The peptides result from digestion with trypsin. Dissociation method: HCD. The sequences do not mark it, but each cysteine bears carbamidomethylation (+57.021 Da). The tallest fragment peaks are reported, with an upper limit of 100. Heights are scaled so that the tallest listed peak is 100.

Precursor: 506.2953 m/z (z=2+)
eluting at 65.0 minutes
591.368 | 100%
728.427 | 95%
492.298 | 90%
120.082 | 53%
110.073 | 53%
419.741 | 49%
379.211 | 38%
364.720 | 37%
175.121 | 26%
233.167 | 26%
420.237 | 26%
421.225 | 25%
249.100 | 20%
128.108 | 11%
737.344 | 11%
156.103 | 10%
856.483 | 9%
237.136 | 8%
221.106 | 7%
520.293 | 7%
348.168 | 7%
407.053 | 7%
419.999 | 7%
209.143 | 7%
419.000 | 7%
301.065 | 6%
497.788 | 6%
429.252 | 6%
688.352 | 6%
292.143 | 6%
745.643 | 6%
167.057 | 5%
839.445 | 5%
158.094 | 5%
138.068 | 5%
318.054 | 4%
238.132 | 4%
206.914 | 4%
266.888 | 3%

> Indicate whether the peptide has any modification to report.
Yes, report acetylation on the N-terminus.

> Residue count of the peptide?
8 residues.

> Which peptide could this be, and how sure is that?
#1 [+42.0106]-LQHVLGFR (prob. 0.99)

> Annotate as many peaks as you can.
110.073 Imm-H, 120.082 Imm-F, 128.108 a1, 156.103 b1, 158.094 y1-NH3, 175.121 y1, 209.143 int(HV-CO), 237.136 int(HV), 364.720 y6++, 379.211 y3, 420.237 y7-NH3++, 421.225 b3, 492.298 y4, 520.293 b4, 591.368 y5, 728.427 y6, 856.483 y7

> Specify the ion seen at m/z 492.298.
Peak m/z 492.298 -> y4: the last 4 residues (LGFR), charge 1+.

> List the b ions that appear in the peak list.
b1, b3 and b4.